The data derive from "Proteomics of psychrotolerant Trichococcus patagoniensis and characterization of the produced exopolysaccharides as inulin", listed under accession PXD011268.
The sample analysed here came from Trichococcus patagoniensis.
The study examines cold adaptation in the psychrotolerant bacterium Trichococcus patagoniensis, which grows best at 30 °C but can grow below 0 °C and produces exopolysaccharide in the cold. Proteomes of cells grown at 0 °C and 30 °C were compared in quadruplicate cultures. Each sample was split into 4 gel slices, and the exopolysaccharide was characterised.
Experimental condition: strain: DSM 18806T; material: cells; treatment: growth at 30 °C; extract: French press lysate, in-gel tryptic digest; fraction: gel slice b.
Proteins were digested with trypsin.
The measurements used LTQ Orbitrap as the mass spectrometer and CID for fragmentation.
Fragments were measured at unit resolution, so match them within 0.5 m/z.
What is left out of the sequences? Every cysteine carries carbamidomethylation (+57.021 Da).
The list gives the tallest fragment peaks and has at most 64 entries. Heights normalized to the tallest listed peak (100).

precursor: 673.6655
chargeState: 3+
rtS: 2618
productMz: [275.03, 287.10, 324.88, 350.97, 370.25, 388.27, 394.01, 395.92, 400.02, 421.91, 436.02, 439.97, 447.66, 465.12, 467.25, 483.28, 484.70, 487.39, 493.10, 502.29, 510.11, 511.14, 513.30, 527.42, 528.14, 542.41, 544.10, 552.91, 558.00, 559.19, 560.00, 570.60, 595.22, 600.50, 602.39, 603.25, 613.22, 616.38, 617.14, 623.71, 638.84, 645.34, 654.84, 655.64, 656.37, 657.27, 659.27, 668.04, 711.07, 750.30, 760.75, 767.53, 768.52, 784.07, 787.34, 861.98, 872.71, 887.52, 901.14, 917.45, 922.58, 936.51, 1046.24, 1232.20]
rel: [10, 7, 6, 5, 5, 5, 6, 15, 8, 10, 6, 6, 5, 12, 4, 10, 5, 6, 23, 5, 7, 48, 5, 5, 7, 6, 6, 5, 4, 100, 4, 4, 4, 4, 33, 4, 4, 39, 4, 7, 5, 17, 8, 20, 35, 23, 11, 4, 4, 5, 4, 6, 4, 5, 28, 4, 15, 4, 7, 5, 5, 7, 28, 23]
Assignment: AVALENATM[Oxidation]EWIDGNLGAK
Match confidence: almost certain
Runners-up: nothing close
Formula: C87H139N23O30S | Monoisotopic mass: 2017.9779 Da | Precursor mass error: -1.6 ppm | Cleavages seen: 7 of 18 | Stretches of unproven order: A1-M9, I12-D13, G17-K19
Matched peaks: 275.03 (y3), 388.27 (y4), 487.39 (y9++), 502.29 (y5), 559.19 (y6), 560.00 (y6 isotope), 616.38 (b11++ or y11-H2O++), 787.34 (y8), 872.71 (b16++), 917.45 (b9), 1046.24 (b10)